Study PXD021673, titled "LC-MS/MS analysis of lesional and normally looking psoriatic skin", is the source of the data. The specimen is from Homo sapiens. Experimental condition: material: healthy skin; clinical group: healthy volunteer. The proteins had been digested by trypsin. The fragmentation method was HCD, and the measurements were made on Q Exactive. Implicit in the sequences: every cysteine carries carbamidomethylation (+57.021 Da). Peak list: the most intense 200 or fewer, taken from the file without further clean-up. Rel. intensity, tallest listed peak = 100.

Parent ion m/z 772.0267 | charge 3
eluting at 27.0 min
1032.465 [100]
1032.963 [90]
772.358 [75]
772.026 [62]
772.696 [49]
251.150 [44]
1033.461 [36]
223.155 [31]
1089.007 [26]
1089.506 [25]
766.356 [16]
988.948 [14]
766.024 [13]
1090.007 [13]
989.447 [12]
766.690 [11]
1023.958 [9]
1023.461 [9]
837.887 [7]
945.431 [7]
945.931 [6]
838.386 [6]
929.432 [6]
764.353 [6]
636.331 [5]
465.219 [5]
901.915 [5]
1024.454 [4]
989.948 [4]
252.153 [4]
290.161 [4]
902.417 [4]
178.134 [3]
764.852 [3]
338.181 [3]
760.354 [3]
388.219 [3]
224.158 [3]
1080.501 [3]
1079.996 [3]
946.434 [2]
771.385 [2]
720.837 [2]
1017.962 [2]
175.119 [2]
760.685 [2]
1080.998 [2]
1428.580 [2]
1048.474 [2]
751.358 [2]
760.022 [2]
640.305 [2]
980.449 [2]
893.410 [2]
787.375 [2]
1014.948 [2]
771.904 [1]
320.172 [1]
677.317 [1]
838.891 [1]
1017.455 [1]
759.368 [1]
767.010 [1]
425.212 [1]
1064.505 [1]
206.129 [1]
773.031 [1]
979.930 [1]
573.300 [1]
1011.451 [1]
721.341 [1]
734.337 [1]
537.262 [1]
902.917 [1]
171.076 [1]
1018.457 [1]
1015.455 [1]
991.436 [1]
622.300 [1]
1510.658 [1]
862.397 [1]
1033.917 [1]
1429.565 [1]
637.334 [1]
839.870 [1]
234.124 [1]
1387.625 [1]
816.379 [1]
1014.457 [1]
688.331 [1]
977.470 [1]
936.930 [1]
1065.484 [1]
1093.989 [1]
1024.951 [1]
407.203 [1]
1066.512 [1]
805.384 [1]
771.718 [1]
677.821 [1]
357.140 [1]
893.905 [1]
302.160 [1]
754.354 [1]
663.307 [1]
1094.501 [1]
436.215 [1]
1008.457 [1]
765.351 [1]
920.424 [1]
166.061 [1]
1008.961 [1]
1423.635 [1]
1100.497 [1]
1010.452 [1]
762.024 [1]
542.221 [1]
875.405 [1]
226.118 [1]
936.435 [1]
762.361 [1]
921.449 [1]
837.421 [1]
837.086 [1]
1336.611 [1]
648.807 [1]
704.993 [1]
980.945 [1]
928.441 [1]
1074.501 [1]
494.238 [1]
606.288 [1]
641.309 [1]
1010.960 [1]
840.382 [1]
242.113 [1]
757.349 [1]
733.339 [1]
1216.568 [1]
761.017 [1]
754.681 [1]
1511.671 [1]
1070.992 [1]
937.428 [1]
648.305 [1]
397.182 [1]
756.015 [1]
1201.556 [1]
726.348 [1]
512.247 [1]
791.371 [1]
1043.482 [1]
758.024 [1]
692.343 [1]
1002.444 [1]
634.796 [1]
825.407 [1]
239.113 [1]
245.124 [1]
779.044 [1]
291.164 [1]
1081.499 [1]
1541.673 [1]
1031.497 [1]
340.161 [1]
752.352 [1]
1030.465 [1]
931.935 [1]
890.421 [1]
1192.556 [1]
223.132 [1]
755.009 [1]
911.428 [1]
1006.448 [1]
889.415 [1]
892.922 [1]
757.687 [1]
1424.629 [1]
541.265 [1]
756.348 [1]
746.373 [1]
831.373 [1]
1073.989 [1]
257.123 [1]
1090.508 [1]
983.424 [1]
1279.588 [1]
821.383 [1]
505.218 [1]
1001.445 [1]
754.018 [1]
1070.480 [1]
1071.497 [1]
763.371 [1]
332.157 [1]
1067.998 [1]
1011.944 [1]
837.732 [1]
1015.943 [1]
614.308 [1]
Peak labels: y1 at 175.119, y4 at 436.215, y5 at 537.262, y6 at 636.331, y7 at 751.358, y10^2+ at 541.265, y12^2+ at 648.807, y13^2+ at 677.317, y14^2+ at 720.837, y15^2+ at 764.353, y16^2+ at 837.887, y17^2+ at 901.915, y18^2+ at 945.431, y19^2+ at 988.948, y20^2+ at 1032.465, y21^2+ at 1089.007, b2 at 251.150, b3 at 338.181, b4 at 425.212, b5 at 512.247, b6 at 640.305, b7 at 787.375, b16^2+ at 839.870, b17^2+ at 889.415, b21^2+ at 1070.480, y2-NH3 at 245.124, y3-NH3 at 332.157, y7-NH3 at 734.337, y9-NH3 at 977.470, y10-NH3 at 1064.505, y11-NH3 at 1192.556, y12-NH3 at 1279.588, y13-NH3 at 1336.611, y14-NH3 at 1423.635, y15-NH3 at 1510.658, y17-NH3^2+ at 893.410, y18-H2O^2+ at 936.435, y20-H2O^2+ at 1023.461, y21-H2O^2+ at 1079.996, b3-H2O at 320.172, b4-H2O at 407.203, b5-H2O at 494.238, b6-H2O at 622.300, b20-H2O^2+ at 1017.962, a2 at 223.155, precursor-H2O^3+ at 766.024, precursor^3+ at 772.026, a2 isotope at 224.158, b2 isotope at 252.153, y6 isotope at 637.334, b6 isotope at 641.309, y13^2+ isotope at 677.821, y14^2+ isotope at 721.341, y15^2+ isotope at 764.852, y15^2+ 2nd isotope at 765.351, precursor-H2O^3+ isotope at 766.356, precursor-H2O^3+ 2nd isotope at 766.690, precursor^3+ isotope at 772.358, precursor^3+ 2nd isotope at 772.696, precursor^3+ 3rd isotope at 773.031, y16^2+ isotope at 838.386, y16^2+ 2nd isotope at 838.891, y17-NH3^2+ isotope at 893.905, y17^2+ isotope at 902.417, y17^2+ 2nd isotope at 902.917, y18-H2O^2+ isotope at 936.930, y18-H2O^2+ 2nd isotope at 937.428, y18^2+ isotope at 945.931, y18^2+ 2nd isotope at 946.434, y19^2+ isotope at 989.447, y19^2+ 2nd isotope at 989.948, b20-H2O^2+ isotope at 1018.457, y20-H2O^2+ isotope at 1023.958, y20-H2O^2+ 2nd isotope at 1024.454, y20-H2O^2+ 3rd isotope at 1024.951, y20^2+ isotope at 1032.963, y20^2+ 2nd isotope at 1033.461, y21-H2O^2+ isotope at 1080.501, y21-H2O^2+ 2nd isotope at 1080.998, y21-H2O^2+ 3rd isotope at 1081.499, y21^2+ isotope at 1089.506, y21^2+ 2nd isotope at 1090.007, y21^2+ 3rd isotope at 1090.508, y14-NH3 isotope at 1424.629, y15-NH3 isotope at 1511.671
Peptide call: HLSSSQFSSGSQSSRDVTSSSR [99%]
PTMs: none | Mass error: +0.1 ppm | Explained intensity: 88% | Cleavages seen: 16 of 21 | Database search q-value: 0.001 | Source protein: Keratin, type I cytoskeletal 14 (KRT14, P02533) | Location: 425-446 | Protein's organism: Homo sapiens | Peptide ends: one end was not made by the enzyme